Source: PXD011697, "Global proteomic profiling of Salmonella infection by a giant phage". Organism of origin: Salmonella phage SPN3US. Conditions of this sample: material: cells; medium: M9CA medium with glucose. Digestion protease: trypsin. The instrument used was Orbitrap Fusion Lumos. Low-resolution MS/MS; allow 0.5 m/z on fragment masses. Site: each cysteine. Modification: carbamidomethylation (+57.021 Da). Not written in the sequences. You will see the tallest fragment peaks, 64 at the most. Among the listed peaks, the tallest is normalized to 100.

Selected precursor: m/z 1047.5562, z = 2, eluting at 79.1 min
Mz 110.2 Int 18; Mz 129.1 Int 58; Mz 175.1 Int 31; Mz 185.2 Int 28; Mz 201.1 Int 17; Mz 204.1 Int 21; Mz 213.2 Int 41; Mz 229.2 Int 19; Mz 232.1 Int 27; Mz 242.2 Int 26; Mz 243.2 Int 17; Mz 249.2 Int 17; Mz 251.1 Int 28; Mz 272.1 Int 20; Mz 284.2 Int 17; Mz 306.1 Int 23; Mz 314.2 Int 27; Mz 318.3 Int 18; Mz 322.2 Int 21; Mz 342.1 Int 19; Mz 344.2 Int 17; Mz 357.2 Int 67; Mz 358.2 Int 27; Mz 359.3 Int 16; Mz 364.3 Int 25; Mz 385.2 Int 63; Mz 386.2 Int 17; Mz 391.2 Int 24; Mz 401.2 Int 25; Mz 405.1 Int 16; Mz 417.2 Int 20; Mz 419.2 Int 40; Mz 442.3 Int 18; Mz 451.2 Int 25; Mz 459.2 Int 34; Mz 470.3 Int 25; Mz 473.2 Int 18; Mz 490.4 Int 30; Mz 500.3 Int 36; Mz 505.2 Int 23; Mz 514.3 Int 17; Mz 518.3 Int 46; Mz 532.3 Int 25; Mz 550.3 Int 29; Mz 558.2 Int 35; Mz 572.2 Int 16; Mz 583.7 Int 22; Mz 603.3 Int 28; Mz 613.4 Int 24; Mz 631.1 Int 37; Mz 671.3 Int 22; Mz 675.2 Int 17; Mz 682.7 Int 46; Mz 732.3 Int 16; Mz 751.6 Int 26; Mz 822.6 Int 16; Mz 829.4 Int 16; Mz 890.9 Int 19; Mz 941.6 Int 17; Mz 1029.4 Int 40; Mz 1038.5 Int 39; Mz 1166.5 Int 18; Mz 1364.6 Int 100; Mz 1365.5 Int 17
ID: LVTFGIVPTHAETGYGYIR (confidence 99%)
Formula: C98H148N24O27; Mass error: +1.6 ppm; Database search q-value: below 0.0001; Neutral mass: 2093.098 Da; Order taken from the database: L1-V2, F4-G5, P8-T9, A11-E12, T13-G14, Y15-G16, Y17-I18
Ion assignments: 110.2: immonium H, 175.1: y1, 185.2: a2, 213.2: b2, 314.2: b3, 451.2: y3, 500.3: b5-H2O, 518.3: b5, 583.7: y10++, 603.3: a6, 613.4: b6-H2O, 671.3: y5, 682.7: y12++, 732.3: y13++, 822.6: b16++, 829.4: y7, 890.9: y16++, 941.6: y17++, 1029.4: y9, 1038.5: prec-H2O++, 1166.5: y10, 1364.6: y12, 1365.5: y12 13C